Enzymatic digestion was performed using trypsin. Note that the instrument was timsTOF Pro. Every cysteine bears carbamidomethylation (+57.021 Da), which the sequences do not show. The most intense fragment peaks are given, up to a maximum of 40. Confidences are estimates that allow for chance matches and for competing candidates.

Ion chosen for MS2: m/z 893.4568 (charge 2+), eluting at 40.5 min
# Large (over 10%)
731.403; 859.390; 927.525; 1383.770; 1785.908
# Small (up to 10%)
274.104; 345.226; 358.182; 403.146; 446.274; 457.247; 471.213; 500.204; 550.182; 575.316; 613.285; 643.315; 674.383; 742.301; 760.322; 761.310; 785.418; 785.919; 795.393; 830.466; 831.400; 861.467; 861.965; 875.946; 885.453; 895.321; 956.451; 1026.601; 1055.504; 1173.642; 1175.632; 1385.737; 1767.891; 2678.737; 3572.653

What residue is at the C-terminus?
Arginine, written R.

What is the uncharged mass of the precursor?
The value is 1784.899 Da, the product of (m/z − 1.00728) and 2.

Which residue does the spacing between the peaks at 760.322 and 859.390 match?
Taking the difference yields 99.068, in agreement with valine (V), residue mass 99.068.

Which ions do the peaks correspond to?
b3 at 274.104 | y3 at 345.226 | PIM(ox) internal at 358.182 | b4 at 403.146 | y4 at 446.274 | PIM(ox)V internal at 457.247 | b5 at 500.204 | y5 at 575.316 | b6 at 613.285 | y6 at 674.383 | y7 at 731.403 | b7-H2O at 742.301 | b7 at 760.322 | y15²⁺ at 785.418 | y15²⁺ 13C at 785.919 | b8-CH4SO at 795.393 | y8 at 830.466 | a8 at 831.400 | b8 at 859.390 | y9 at 927.525 | b9 at 956.451 | y10 at 1026.601 | b10 at 1055.504 | y11 at 1173.642 | y13 at 1383.770 | precursor at 1785.908

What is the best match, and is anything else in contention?
DTGEPIM(ox)VPVGVETLGR
Estimated probability: 99%

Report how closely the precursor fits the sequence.
The theoretical value, m/z 893.4562, yields a relative error of +0.7 ppm.